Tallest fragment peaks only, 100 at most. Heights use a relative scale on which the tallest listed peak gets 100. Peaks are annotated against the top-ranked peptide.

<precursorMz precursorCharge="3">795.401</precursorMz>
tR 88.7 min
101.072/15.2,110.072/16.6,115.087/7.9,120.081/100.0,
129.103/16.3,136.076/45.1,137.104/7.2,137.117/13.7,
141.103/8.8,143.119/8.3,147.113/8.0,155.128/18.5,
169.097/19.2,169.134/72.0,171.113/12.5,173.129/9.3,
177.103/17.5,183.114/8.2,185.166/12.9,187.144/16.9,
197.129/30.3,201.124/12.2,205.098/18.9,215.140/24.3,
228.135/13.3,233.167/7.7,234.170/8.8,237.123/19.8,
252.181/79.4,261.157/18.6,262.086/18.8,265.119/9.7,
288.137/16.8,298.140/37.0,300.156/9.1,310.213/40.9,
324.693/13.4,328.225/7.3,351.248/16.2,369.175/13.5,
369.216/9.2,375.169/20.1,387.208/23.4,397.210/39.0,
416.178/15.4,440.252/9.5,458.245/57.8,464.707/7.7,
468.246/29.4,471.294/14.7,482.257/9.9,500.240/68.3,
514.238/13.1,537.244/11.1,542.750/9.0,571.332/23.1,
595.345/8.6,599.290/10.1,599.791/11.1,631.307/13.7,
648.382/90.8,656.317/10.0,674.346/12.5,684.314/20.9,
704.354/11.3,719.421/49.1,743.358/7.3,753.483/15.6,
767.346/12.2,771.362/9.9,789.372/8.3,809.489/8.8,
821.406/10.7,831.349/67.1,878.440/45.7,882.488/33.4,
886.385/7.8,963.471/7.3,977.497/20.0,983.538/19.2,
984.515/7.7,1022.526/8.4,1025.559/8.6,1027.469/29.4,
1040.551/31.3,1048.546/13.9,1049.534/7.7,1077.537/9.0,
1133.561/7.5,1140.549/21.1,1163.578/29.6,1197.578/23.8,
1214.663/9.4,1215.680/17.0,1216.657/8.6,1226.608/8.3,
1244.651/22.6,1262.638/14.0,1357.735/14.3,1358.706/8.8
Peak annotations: 120.081 imm(F) | 648.382 y6 | 252.181 y2 | 831.349 b7 | 719.421 y7 | 136.076 imm(Y) | 310.213 PVL internal | 397.210 PAEV internal | 298.140 PAE internal | 882.488 y8 | 1040.551 y10 | 1027.469 b9 | 1197.578 b11 | 1244.651 y12 | 1140.549 b10 | 684.314 b6 | 983.538 y9 | 155.128 y1 | 110.072 imm(H) | 351.248 y3 | 416.178 b7++ | 1357.735 y13 | 137.117 y1-H2O | 324.693 y6++ | 228.135 b2 | 514.238 b9++ | 767.346 b7-CH4SO | 599.791 b11++ isotope | 537.244 b5 | 599.290 b11++ | 656.317 a6 | 300.156 AEV internal | 234.170 y2-H2O | 1022.526 y10-H2O | 464.707 b8++ | 963.471 b9-CH4SO | 743.358 b14-NH3++
First choice: LNDGHFM(+15.99)PVLGFGTYAPAEVPK(+8.01) [very strong, 99%]
Explained intensity: 49%
Bond coverage: 16 of 21
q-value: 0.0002
Measured neutral mass: 2383.181 Da
Residues the ladder does not order: L1-N2, D3-H5, P17-E19

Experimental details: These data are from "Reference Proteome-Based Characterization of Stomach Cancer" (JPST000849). The sample under study is from Homo sapiens. Sample details: strain: SNU-16; material: cells; health: stomach cancer; fraction: fraction 6. Digestion was done with trypsin. Precursors were fragmented using HCD; instrument: Q Exactive.